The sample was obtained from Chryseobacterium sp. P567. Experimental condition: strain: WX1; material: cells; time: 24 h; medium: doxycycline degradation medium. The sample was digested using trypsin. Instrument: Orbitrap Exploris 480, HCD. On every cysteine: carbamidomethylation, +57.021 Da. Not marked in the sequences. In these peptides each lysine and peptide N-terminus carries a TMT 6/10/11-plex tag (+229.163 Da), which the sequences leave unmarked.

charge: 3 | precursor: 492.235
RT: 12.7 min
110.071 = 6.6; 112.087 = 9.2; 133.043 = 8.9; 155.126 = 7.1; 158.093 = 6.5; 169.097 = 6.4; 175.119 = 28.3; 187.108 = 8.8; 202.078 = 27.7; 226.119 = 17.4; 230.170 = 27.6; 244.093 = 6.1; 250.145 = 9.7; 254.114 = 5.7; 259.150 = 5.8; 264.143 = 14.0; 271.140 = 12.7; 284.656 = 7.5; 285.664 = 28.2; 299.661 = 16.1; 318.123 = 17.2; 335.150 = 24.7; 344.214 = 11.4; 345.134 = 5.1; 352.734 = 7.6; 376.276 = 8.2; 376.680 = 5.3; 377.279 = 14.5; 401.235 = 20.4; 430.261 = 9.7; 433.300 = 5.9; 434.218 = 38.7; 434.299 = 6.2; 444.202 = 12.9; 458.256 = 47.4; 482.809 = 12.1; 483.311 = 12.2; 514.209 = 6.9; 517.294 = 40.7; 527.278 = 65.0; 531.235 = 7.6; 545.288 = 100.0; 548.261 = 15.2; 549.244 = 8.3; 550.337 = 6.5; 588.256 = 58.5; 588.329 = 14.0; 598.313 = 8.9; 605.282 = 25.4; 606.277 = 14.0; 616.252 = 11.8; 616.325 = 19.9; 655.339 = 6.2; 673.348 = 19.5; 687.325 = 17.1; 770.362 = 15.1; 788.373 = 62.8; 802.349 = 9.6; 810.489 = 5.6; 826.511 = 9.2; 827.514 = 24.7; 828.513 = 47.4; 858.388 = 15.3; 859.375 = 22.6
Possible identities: no reliable match